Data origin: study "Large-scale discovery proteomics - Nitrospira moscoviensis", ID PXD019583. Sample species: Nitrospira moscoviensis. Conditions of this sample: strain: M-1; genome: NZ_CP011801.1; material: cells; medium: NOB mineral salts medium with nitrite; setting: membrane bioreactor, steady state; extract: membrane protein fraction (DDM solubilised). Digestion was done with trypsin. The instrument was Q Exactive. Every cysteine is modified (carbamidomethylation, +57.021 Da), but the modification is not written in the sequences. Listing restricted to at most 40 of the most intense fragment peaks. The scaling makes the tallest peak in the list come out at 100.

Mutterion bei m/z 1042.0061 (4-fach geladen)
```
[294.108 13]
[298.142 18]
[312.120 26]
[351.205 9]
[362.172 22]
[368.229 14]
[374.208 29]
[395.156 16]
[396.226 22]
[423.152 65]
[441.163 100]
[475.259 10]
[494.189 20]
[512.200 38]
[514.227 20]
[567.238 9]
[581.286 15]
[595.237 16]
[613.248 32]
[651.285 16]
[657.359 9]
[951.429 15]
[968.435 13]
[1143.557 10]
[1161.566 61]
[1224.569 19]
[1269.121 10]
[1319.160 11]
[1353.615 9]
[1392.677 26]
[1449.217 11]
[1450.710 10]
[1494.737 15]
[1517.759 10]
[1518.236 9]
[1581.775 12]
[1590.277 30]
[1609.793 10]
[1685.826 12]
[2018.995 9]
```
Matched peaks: 514.227 [y_4+], 651.285 [y_5+ +H], 951.429 [y_8+ +TAQ], 1161.566 [y_10+ +PI], 581.286 [y_10++], 1494.737 [y_13+ +YGI], 1392.677 [y_24++], 1449.217 [y_25++ +I], 1590.277 [y_28++ +PNA], 312.120 [b_3+ +[Formyl]-EGP], 441.163 [b_4+ +E], 512.200 [b_5+ +A], 613.248 [b_6+ +T], 1143.557 [y_10-H2O+], 1581.775 [y_28-NH3++], 294.108 [b_3-H2O+], 423.152 [b_4-H2O+], 494.189 [b_5-H2O+], 595.237 [b_6-H2O+], 968.435 [b_9-H2O+], 298.142 [internal-PEA], 362.172 [internal-TPY], 374.208 [internal-PYL], 396.226 [internal-LPNA], 475.259 [internal-TPYL]
Likeliest peptide: [Formyl]-EGPEATPYLPNAIFTTNPFVRPDDYGIPITAQHHDDK
Conf.: 40%
Measured neutral mass: 4163.995 Da